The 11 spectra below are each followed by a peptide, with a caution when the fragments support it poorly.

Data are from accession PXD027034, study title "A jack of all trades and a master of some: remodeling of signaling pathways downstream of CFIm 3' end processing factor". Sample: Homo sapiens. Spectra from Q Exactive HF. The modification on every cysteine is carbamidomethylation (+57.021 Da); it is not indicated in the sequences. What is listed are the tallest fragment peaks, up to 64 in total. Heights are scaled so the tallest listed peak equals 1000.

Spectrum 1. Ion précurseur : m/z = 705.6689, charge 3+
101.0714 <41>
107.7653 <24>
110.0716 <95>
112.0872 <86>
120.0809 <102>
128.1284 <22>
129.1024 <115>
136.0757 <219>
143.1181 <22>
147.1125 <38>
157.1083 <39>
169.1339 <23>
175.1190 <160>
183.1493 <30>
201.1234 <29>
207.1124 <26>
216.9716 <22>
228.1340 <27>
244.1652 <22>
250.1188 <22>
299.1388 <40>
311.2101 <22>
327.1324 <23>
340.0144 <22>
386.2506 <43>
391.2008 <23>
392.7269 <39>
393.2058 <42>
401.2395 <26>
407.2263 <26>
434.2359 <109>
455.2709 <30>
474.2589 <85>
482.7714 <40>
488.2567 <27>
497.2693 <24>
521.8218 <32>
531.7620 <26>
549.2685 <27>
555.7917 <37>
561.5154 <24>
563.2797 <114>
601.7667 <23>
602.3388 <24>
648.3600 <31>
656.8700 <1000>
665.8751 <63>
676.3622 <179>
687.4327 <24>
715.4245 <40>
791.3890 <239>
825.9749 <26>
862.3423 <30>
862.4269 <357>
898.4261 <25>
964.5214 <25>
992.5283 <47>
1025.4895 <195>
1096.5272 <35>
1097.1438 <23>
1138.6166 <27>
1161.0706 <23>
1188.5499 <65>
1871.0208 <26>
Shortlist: {"RTKS[+79.9663]FLNYYADLETSAR": "high", "RT[+79.9663]KSFLNYYADLETSAR": "very low"}
These differ only in where the modification sits.
Backbone bonds with an ion: 9 of 16
Taxon: Homo sapiens
Annotated peaks under the best match:
862.4269 y(8)
791.3890 y(7)
136.0757 imm(Y)
1025.4895 y(9)
676.3622 y(6)
175.1190 y(1)
563.2797 y(5)
434.2359 y(4)
120.0809 imm(F)
112.0872 imm(R-17)
1188.5499 y(10)
992.5283 b(8)-98
386.2506 b(3)
715.4245 b(6)-98
299.1388 int YY-28
157.1083 y(1)-18
455.2709 b(4)-98
228.1340 int LN
602.3388 b(5)-98
391.2008 int LNY
327.1324 int YY

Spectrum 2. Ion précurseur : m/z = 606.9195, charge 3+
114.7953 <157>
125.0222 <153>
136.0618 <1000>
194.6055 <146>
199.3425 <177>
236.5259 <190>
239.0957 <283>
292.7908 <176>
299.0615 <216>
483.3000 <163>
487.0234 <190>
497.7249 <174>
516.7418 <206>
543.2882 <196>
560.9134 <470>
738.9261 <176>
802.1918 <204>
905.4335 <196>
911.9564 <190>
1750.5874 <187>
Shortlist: not identified

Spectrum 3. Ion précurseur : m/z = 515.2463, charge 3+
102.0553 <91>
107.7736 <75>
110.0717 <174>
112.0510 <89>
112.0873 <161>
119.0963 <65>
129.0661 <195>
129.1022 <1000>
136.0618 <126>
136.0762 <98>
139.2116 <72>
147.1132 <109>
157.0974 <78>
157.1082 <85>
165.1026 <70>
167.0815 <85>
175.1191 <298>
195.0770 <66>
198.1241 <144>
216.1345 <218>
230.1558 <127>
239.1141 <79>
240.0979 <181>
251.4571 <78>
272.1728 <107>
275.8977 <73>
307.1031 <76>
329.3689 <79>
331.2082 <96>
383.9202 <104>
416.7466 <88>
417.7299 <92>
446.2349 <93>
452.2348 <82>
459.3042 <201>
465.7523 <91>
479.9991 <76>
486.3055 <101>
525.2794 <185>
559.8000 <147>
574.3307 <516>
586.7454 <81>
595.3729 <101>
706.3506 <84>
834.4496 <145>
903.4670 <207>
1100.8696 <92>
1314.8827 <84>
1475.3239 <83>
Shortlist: none found

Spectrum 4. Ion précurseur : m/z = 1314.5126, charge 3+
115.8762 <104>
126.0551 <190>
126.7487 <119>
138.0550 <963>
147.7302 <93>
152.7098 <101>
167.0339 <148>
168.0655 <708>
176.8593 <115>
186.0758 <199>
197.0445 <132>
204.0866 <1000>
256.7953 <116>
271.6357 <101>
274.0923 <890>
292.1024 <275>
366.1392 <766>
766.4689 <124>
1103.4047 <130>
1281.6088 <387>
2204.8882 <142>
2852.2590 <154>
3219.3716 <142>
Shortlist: no reliable match

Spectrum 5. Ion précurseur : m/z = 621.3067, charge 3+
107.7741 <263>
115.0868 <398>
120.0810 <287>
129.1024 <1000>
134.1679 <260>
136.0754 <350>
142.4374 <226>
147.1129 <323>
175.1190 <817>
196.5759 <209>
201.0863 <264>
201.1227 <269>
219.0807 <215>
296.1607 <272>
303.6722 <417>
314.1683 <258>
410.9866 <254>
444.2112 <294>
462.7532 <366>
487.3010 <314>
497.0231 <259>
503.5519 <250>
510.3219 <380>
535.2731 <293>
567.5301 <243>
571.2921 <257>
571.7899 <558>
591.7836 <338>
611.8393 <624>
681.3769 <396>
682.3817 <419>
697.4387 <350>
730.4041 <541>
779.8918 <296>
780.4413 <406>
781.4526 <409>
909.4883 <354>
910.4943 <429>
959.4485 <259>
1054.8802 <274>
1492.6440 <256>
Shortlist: unassigned

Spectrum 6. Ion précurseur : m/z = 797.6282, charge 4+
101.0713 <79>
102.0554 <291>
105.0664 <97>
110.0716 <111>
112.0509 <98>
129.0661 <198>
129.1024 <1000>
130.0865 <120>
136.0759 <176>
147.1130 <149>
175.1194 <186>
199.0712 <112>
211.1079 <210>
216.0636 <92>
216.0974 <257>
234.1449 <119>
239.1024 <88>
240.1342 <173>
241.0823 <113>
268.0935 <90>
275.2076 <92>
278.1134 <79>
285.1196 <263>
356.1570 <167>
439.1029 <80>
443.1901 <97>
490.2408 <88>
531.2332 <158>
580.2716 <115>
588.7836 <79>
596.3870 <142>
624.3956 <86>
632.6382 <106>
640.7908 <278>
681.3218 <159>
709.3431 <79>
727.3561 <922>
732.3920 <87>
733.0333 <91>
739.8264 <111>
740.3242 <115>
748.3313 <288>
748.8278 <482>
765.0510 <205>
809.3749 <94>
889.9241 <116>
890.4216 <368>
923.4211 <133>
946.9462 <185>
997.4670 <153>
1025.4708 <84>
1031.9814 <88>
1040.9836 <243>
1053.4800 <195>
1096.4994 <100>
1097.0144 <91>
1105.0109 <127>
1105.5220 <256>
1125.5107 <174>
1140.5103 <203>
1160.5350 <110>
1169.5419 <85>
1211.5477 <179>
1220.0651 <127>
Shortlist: none found

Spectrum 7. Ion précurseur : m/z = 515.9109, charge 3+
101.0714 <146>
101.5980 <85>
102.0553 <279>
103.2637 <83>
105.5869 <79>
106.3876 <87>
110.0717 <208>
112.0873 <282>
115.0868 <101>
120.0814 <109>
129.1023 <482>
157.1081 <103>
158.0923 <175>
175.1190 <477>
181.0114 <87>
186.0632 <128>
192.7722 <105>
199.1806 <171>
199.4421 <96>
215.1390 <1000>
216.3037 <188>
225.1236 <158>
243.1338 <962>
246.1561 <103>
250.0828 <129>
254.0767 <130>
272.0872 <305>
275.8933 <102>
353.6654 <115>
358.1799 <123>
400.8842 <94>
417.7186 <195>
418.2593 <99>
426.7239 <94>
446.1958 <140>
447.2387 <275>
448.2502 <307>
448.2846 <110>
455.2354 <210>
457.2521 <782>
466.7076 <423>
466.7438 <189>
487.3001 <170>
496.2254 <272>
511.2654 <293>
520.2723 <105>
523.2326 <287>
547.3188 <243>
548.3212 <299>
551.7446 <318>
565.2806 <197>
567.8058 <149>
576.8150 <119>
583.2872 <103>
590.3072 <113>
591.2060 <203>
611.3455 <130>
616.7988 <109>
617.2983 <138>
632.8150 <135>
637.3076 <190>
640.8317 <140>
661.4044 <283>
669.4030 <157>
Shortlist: unidentified

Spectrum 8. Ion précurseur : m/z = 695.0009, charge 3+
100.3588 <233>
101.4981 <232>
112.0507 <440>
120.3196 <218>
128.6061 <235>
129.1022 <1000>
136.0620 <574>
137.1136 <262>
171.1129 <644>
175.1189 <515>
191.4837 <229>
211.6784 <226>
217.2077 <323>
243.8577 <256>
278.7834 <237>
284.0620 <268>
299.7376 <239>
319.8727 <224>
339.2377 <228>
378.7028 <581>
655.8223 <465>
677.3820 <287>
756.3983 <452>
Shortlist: no confident match

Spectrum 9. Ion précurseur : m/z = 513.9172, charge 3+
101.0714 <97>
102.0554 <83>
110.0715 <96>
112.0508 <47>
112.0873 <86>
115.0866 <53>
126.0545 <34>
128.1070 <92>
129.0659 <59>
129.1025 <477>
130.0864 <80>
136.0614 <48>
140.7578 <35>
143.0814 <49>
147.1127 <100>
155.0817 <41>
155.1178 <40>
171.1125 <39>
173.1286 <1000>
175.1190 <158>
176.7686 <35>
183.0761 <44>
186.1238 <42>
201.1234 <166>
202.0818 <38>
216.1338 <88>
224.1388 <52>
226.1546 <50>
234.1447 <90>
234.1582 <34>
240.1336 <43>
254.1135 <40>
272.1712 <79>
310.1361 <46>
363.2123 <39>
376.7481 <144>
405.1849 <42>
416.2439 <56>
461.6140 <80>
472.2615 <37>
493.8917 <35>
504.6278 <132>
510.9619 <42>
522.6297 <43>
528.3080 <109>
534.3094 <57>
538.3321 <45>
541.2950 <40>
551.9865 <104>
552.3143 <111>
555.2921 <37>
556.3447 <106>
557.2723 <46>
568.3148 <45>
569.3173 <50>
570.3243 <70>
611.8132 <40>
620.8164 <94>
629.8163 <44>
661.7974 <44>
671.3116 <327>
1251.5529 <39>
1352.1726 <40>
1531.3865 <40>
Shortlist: unidentified

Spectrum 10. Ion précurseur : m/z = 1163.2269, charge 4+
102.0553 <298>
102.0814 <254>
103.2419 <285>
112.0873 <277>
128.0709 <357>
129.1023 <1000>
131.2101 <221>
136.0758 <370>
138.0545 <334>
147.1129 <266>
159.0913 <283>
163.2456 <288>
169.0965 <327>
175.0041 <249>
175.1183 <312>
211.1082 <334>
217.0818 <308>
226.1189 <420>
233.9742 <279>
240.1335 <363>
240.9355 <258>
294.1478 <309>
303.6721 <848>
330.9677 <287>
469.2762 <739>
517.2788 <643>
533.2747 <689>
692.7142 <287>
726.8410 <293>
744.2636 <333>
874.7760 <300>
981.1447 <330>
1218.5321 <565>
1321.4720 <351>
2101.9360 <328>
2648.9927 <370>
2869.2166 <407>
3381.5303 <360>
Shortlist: unidentified

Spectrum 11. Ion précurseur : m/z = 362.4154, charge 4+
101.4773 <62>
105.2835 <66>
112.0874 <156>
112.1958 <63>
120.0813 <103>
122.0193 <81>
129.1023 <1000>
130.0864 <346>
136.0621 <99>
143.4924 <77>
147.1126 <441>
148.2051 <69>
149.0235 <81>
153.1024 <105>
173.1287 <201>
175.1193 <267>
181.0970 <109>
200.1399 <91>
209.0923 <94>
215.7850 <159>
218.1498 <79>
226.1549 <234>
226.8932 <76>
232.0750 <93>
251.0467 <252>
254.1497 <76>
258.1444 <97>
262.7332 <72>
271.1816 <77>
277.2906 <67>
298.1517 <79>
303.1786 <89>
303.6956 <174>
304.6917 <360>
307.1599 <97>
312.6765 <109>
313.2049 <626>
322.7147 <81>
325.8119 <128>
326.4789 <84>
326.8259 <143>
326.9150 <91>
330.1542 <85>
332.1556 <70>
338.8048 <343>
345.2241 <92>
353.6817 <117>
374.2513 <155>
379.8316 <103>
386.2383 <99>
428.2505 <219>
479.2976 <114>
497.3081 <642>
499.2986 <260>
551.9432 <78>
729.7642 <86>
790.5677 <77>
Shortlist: no peptide assigned